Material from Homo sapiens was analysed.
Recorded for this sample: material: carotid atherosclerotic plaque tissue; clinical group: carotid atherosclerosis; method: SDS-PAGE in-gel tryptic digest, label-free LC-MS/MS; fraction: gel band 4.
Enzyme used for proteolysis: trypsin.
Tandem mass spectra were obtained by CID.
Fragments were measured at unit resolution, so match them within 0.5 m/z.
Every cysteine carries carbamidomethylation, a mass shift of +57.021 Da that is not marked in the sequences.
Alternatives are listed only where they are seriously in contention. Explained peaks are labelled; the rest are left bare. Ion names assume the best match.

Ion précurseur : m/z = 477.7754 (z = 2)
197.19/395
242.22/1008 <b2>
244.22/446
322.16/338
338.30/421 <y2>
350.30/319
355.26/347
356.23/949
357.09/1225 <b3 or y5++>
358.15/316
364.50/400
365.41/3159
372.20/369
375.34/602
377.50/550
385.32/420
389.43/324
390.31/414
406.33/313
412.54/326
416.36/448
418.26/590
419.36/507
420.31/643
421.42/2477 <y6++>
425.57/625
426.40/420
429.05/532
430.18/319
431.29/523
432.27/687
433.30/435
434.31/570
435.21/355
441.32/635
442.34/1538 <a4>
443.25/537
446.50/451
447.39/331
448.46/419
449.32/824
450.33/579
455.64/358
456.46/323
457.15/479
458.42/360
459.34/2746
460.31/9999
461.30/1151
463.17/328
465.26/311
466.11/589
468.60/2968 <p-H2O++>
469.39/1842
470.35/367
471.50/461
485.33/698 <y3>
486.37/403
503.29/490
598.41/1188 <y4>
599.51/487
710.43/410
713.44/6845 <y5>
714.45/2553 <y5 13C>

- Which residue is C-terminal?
  The residue is arginine (R).

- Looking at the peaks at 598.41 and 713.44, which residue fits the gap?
  A difference of 115.03 is observed; it matches aspartate (D), residue mass 115.03.

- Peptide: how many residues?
  Length: 7 residues.

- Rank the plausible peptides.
  LKDLFYR (confident)

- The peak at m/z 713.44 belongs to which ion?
  The annotation at m/z 713.44 is y5, which stands for the last 5 residues (DLFYR), charge 1+.

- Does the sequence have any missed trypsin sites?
  Cleavage was missed after K2, for a total of 1.

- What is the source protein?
  Huntingtin-interacting protein 1 (HIP1, O00291), residues 269 to 275.